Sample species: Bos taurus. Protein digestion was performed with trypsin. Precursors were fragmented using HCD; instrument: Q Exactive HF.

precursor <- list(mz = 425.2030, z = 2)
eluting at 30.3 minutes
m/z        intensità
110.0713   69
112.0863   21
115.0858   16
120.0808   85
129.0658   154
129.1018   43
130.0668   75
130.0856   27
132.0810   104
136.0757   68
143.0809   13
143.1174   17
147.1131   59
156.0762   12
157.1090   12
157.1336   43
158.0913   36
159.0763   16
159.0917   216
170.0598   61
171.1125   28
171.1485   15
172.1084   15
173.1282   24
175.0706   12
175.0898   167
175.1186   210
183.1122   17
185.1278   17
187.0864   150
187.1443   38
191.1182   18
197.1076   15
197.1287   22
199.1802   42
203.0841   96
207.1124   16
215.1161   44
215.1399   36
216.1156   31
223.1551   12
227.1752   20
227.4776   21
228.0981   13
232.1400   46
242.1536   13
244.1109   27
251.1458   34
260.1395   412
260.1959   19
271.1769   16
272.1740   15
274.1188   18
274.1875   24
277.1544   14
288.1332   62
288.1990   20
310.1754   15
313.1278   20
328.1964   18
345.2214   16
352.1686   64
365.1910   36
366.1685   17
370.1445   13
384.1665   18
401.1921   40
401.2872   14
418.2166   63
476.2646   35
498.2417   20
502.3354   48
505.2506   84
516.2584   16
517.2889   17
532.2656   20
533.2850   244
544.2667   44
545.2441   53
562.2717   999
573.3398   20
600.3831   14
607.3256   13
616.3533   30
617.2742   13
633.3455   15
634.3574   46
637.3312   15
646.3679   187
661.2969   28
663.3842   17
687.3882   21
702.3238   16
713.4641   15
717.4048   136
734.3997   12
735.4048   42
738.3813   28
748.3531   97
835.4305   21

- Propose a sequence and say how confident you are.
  {"TWGSWGR": "confident, 99%"}

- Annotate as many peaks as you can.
  m/z 562.2717: y5
m/z 260.1395: a2
m/z 159.0917: immonium W
m/z 175.1186: y1
m/z 748.3531: y6
m/z 505.2506: y4
m/z 418.2166: y3
m/z 288.1332: b2
m/z 545.2441: y5-NH3
m/z 232.1400: y2
m/z 544.2667: y5-H2O
m/z 215.1161: y2-NH3
m/z 401.1921: y3-NH3
m/z 158.0913: y1-NH3
m/z 112.0863: immonium R-NH3
m/z 274.1188: internal SW
m/z 366.1685: y6-NH3^2+
m/z 157.1090: y1-H2O